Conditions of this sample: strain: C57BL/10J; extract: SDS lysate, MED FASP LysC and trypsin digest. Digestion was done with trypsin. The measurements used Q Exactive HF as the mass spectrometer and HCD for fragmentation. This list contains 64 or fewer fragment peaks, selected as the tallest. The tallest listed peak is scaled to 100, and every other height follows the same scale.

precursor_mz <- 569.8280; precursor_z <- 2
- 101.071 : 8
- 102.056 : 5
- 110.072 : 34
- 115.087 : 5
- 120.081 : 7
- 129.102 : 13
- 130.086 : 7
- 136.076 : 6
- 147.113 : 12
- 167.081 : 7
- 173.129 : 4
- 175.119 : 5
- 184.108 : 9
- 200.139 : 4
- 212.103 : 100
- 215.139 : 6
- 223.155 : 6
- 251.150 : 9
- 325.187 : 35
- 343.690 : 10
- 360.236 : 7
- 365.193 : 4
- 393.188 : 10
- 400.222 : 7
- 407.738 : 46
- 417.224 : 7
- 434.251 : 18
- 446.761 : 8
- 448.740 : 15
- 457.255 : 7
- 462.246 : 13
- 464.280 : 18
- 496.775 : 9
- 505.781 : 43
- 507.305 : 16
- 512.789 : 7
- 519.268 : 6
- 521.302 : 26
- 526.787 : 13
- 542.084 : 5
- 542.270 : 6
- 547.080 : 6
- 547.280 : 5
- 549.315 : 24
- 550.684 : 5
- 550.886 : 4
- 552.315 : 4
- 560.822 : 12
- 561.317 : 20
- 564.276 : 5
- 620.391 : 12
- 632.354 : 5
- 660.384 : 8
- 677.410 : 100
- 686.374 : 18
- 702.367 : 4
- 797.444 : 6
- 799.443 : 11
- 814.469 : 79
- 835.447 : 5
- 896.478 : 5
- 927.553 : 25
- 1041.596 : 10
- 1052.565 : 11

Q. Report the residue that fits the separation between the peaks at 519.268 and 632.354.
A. The residue mass of leucine or isoleucine (L/I) is 113.084, which matches the gap of 113.086.

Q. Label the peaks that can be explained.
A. 147.113 [y1], 360.236 [y3], 507.305 [y4], 620.391 [y5], 677.410 [y6], 814.469 [y7], 407.738 [y7++], 927.553 [y8], 464.280 [y8++], 1041.596 [y9], 521.302 [y9++], 212.103 [b2], 325.187 [b3], 462.246 [b4], 519.268 [b5], 632.354 [b6], 496.775 [b9++], 129.102 [y1-H2O], 130.086 [y1-NH3], 660.384 [y6-NH3], 797.444 [y7-NH3], 512.789 [y9-NH3++], 184.108 [a2], 434.251 [a4], 560.822 [precursor-H2O++], 561.317 [precursor-NH3++], 223.155 [internal LH-CO], 251.150 [internal LH], 365.193 [internal NLH], 110.072 [immonium H], 120.081 [immonium F]

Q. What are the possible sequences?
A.
1. PNLHGLFGRK (0.99)

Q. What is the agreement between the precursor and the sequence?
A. The expected m/z is 569.8276, making the error +0.6 ppm.